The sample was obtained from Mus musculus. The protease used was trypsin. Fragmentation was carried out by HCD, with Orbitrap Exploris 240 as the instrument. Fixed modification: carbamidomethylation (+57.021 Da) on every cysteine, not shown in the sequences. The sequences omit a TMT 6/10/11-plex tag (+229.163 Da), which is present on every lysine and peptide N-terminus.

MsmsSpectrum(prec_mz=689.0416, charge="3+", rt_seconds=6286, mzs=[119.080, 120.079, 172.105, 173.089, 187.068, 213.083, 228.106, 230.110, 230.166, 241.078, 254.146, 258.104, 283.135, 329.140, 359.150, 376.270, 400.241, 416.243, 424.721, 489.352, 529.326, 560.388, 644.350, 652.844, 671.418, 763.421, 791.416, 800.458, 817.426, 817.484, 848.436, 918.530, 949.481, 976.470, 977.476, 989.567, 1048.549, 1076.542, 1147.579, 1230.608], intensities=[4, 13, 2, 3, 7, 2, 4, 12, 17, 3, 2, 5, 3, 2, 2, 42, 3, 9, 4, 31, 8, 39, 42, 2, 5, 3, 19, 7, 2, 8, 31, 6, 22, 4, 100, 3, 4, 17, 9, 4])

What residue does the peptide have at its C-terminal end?
K, that is, lysine.

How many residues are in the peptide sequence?
Length: 14 residues.

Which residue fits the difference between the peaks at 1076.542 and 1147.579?
Observed 71.037, residue mass 71.037, matched to alanine (A).

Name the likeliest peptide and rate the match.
{"WLDFGEVATQEALK": "confident"}

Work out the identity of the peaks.
mz,ion
977.48,b6
376.27,y1
644.35,b3
560.39,y3
489.35,y2
848.44,b5
949.48,a6
791.42,b4
230.17,tag ion
1076.54,b7
120.08,imm F
230.11,int. TQ
1147.58,b8
416.24,b1
529.33,b2
817.48,y5
800.46,y5-NH3
187.07,int. GE
918.53,y6
258.10,int. QE
671.42,y4-H2O
1048.55,a7
1230.61,b9-H2O
400.24,y5-H2O++
763.42,a4
989.57,y7
173.09,int. AT
359.15,int. TQE
329.14,int. QEA

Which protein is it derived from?
Abasic site processing protein HMCES (Hmces, Q8R1M0), residues 225 to 238.

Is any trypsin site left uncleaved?
None were missed.

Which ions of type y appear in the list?
y1, y2, y3, y5, y6 and y7.